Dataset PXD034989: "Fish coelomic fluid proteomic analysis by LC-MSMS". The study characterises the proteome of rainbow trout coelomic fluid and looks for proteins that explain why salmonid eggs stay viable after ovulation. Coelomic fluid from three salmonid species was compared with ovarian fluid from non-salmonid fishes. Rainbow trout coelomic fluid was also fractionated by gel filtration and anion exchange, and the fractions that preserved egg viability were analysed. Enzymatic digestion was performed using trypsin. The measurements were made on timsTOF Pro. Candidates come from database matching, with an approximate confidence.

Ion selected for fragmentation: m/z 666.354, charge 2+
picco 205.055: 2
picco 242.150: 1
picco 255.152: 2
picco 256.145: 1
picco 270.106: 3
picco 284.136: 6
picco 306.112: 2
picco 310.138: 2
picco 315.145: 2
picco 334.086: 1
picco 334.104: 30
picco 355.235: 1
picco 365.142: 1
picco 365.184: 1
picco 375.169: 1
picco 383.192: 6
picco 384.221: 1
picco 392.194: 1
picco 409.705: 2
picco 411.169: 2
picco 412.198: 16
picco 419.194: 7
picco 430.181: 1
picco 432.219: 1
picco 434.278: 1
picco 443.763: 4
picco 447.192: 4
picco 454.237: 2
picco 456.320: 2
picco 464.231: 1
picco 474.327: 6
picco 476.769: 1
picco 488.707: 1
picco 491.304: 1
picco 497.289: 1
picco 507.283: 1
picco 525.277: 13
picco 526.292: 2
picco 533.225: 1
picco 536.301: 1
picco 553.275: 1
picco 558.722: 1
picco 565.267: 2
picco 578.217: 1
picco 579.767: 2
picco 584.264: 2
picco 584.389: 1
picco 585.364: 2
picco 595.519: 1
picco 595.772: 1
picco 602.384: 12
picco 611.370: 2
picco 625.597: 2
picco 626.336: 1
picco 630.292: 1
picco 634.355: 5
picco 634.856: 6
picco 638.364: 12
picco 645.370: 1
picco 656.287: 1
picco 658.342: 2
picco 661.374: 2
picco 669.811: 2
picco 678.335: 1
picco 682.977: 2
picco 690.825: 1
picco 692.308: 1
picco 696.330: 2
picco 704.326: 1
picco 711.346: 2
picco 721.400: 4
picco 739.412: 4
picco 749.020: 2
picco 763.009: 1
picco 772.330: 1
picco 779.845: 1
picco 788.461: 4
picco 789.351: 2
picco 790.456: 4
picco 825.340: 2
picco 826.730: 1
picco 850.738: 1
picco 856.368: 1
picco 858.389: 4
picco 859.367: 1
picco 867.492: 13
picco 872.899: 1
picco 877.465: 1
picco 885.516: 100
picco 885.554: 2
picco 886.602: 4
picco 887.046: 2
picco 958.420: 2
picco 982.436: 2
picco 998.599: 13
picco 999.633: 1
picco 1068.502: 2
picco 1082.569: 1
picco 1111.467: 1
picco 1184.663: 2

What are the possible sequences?
M[Oxidation]GEIPWQLLTK (99%)

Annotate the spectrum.
m/z 242.150: internal QL
m/z 256.145: internal PW-28
m/z 270.106: b3-64
m/z 284.136: internal PW
m/z 306.112: a3
m/z 315.145: internal WQ
m/z 334.104: b3
m/z 355.235: internal QLL
m/z 383.192: b4-64
m/z 412.198: internal PWQ
m/z 419.194: a4
m/z 447.192: b4
m/z 456.320: y4-18
m/z 474.327: y4
m/z 525.277: internal IPWQ
m/z 585.364: y5-17
m/z 602.384: y5
m/z 634.355: precursor-64^2
m/z 634.856: precursor-64^2+i
m/z 638.364: internal PWQLL
m/z 739.412: internal PWQLLT
m/z 788.461: y6
m/z 885.516: y7
m/z 998.599: y8
m/z 1184.663: y10

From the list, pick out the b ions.
b3 and b4.

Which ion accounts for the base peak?
m/z 885.516 is y7: the last 7 residues (PWQLLTK), charge 1+.